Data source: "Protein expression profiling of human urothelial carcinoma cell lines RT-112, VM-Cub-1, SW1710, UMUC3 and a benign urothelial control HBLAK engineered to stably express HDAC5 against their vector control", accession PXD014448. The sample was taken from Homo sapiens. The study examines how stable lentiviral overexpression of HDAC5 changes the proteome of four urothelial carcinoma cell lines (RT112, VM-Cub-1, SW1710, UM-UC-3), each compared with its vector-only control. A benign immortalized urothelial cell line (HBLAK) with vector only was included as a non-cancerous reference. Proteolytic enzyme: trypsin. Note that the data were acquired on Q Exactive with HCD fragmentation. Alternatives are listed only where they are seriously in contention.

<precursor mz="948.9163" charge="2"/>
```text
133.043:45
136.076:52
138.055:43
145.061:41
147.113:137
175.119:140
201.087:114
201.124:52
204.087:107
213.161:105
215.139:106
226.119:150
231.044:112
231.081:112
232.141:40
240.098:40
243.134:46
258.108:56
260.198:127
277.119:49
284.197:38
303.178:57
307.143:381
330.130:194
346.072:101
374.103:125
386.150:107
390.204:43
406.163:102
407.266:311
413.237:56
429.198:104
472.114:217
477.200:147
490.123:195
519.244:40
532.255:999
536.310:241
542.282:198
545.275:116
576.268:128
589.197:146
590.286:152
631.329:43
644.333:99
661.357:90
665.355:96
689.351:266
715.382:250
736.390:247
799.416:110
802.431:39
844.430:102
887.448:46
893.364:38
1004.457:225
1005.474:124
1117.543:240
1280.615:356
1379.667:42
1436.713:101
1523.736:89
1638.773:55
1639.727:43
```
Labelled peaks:
175.119: y1
232.141: y2
303.178: y3
545.275: y5
715.382: y7
844.430: y8
1004.457: y9
1117.543: y10
1280.615: y11
1379.667: y12
1436.713: y13
1523.736: y14
1638.773: y15
374.103: b3
893.364: b8
231.081: a2
133.043: imm(C(cam))
136.076: imm(Y)
Best candidate: M(+15.99)E(-18.01)DSGVYLC(+57.02)EGINQAGR (55%); or M(+15.99)ED(-18.01)SGVYLC(+57.02)EGINQAGR (30%)
Protein match: Vascular cell adhesion protein 1 (VCAM1, P19320)
Position in protein: 571-587
Organism: Homo sapiens